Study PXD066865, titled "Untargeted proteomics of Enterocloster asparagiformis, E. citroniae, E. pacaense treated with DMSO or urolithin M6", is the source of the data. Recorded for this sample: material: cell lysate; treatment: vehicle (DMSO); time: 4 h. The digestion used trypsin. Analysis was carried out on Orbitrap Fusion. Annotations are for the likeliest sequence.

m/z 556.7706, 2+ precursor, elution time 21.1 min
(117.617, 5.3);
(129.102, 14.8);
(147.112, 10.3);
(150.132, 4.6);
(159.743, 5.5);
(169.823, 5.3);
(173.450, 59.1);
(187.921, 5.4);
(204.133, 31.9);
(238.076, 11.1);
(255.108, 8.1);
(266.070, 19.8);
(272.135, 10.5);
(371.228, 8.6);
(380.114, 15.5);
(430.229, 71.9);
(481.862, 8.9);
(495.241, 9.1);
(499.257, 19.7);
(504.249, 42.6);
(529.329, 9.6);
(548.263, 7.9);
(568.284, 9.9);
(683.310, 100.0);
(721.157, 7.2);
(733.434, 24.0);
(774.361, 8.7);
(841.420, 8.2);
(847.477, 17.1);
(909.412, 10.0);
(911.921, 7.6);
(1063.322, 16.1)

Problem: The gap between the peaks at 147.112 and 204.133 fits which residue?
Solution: The two peaks differ by 57.021; this matches glycine (G), residue mass 57.021.

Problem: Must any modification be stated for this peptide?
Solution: No reportable modification.

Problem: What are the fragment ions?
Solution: 147.112 y(1) +K | 204.133 y(2) +G | 430.229 y(4) +PE | 499.257 y(9)(2+) | 272.135 b(2) +DR | 568.284 b(5) +PAQ | 683.310 b(6) +D | 909.412 b(8) +PE | 129.102 y(1)-H2O | 255.108 b(2)-NH3 | 548.263 precursor-NH3(2+)

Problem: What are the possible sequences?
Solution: DRPAQDPEGK
Reliability: confident

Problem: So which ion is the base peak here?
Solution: The m/z 683.310 peak is b(6), meaning the first 6 residues (DRPAQD), charge 1+.

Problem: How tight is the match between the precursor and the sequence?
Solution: m/z calculated: 556.7702. Resulting error: +0.8 ppm.

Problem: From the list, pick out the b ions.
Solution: b2, b5, b6 and b8.